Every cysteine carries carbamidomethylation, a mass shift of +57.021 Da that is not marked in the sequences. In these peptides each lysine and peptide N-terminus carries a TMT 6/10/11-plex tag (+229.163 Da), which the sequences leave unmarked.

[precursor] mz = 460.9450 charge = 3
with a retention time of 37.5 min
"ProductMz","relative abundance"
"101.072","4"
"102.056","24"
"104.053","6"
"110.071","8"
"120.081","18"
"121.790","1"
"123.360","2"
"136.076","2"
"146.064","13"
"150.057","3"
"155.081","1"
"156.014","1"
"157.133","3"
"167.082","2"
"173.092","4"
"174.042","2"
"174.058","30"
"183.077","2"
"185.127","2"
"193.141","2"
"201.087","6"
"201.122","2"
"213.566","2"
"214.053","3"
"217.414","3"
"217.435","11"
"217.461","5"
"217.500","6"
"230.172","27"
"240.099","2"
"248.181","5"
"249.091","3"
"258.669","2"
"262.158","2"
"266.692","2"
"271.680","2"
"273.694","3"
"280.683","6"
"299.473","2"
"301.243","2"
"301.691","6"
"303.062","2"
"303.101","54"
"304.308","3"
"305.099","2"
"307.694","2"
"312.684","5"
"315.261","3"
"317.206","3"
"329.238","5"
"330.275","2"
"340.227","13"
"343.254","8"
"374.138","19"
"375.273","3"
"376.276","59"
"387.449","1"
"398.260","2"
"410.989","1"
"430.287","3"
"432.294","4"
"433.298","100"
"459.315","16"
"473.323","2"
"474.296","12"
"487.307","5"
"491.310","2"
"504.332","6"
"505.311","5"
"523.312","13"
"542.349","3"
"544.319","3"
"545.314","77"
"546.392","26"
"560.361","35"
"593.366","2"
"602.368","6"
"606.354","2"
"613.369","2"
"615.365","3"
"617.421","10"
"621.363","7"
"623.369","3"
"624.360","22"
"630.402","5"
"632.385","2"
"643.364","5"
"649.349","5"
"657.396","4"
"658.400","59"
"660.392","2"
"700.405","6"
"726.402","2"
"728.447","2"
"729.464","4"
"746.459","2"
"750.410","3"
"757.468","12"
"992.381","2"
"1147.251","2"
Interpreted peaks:
376.276,y1
523.312,y2
262.158,y2²⁺
624.360,y3
312.684,y3²⁺
317.206,b1
430.287,b2
545.314,b3
658.400,b4
757.468,b5
459.315,y2-CH4SO
560.361,y3-CH4SO
606.354,y3-H2O
280.683,y3-CH4SO²⁺
630.402,a4
104.053,imm. M
230.172,whole tag
Proposed sequence: SLDLVTM[Oxidation]K
Posterior probability: 99%
Calculated monoisotopic mass: 1379.8100 Da
Bonds covered: 7 of 7
Order not shown by the fragments: none

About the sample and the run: Sample origin: Rattus norvegicus. The sample: material: adenohypophysis; multiplexed conditions: negative control and GnRH (gonadorelin) treated. Proteolysis was carried out with trypsin. Acquisition: HCD on Q Exactive HF.